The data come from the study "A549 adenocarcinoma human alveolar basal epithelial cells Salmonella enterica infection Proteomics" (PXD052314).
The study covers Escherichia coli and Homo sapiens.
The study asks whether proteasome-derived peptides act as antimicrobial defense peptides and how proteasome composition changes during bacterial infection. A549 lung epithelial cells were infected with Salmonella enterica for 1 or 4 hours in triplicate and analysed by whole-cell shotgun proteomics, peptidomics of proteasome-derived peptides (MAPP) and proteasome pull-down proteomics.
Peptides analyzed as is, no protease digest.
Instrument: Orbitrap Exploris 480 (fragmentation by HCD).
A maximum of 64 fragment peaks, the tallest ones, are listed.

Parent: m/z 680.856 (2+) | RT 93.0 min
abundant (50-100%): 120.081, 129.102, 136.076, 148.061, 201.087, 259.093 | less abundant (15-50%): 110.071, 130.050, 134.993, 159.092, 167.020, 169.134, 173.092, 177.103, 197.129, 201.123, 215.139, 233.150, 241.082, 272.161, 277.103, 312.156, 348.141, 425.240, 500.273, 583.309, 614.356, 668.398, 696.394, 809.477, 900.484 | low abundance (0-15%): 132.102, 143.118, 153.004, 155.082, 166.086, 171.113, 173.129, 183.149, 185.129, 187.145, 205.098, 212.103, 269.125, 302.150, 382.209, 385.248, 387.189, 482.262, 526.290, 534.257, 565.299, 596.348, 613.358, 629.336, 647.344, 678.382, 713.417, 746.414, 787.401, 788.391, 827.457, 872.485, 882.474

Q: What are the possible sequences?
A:
1) GFPVDLTGLIAEE: near certain

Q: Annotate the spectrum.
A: 120.081 -> immonium F | 130.050 -> y1-H2O | 148.061 -> y1 | 177.103 -> a2 | 205.098 -> b2 | 259.093 -> y2-H2O | 272.161 -> internal LTG | 277.103 -> y2 | 302.150 -> b3 | 312.156 -> internal PVD | 348.141 -> y3 | 385.248 -> internal LTGL | 387.189 -> internal DLTG | 425.240 -> internal PVDL | 526.290 -> internal PVDLT | 583.309 -> internal PVDLTG | 629.336 -> b6 | 787.401 -> b8 | 827.457 -> y8-H2O | 872.485 -> a9 | 882.474 -> b9-H2O | 900.484 -> b9